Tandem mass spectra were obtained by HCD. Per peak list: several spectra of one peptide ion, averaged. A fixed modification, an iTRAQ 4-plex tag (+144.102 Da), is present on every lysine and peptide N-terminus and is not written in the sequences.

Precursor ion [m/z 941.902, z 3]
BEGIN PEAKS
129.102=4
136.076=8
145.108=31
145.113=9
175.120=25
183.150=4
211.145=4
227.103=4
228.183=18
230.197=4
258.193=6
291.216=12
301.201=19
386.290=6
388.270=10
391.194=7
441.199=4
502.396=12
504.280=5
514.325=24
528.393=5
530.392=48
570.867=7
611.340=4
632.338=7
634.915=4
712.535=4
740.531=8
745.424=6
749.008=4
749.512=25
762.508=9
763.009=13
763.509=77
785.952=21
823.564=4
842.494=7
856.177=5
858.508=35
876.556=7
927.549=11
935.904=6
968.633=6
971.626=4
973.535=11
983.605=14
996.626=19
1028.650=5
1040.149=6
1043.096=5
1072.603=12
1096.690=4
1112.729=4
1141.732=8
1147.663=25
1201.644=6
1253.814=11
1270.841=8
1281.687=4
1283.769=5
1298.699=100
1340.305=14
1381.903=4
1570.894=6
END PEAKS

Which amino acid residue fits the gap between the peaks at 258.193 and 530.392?
The gap comes to 272.199. The residue that fits is lysine (K) with an iTRAQ 4-plex tag, residue mass 272.197.

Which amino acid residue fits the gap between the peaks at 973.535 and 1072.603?
A difference of 99.068 is observed; it matches valine (V), residue mass 99.068.

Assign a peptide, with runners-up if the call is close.
LKPITEGLLKPEVDLLQISER
Confidence in the match: 99%

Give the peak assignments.
145.108 cleaved tag
175.120 y1
183.150 int. PI-CO
211.145 int. PI
227.103 int. PE
230.197 a1
258.193 b1
386.290 int. LK
391.194 y3
441.199 int. PEVD
502.396 a2
504.280 y4
514.325 b7^2+
530.392 b2
570.867 b8^2+
611.340 int. PITEGL
632.338 y5
712.535 a4
740.531 b4
745.424 y6
763.509 b10^2+
785.952 y12^2+
823.564 b5-H2O
842.494 y13^2+
856.177 y20^3+
858.508 y7
876.556 b12^2+
927.549 y15^2+
935.904 prec-H2O^3+
973.535 y8
983.605 b14^2+
1040.149 b15^2+
1072.603 y9
1096.690 b16^2+
1147.663 y19^2+
1201.644 y10
1253.814 b9
1283.769 y20^2+
1298.699 y11
1570.894 y12